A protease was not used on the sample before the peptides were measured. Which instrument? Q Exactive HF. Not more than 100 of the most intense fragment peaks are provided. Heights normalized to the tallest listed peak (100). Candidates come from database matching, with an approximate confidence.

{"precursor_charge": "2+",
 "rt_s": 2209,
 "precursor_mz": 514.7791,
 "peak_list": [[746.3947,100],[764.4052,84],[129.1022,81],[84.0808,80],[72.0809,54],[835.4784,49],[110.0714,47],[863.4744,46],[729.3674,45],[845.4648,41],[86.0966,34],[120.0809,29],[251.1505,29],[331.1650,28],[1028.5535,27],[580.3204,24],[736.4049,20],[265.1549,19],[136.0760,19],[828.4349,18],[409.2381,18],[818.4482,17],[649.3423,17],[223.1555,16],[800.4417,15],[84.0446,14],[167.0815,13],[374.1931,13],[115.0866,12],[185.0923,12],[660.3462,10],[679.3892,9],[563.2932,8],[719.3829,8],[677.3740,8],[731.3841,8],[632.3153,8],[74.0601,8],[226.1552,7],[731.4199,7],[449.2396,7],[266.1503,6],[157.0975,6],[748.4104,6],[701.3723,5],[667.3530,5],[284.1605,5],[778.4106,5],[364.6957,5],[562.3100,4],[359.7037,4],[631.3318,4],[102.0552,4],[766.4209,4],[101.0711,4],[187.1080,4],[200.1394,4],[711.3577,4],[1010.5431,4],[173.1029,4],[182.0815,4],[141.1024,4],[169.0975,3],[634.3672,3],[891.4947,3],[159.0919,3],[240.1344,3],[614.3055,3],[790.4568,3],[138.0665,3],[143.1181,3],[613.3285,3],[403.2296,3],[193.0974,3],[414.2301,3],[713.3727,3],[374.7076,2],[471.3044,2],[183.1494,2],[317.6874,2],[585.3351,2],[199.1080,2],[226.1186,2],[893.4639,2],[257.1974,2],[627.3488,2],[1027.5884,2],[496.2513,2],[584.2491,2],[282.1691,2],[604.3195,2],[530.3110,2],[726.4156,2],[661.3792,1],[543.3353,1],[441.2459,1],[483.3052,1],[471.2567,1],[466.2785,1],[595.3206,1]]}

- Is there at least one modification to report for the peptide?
  Negative.

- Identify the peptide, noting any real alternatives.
  HLKSNPSVF (prob. 99%)

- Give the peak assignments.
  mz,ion
72.0809,immonium V
84.0808,immonium K-NH3
86.0966,immonium L/I
110.0714,immonium H
120.0809,immonium F
157.0975,internal PS-CO
167.0815,internal PS-H2O
169.0975,internal SV-H2O
185.0923,internal PS
187.1080,internal SV
223.1555,a2
251.1505,b2
265.1549,y2
266.1503,internal PSV-H2O
284.1605,internal PSV
374.1931,b7-NH3(2+)
449.2396,y4
466.2785,b4
562.3100,b5-H2O
580.3204,b5
660.3462,b6-NH3
677.3740,b6
746.3947,b7-H2O
764.4052,b7
778.4106,y7
835.4784,a8
845.4648,b8-H2O
863.4744,b8
891.4947,y8
1028.5535,precursor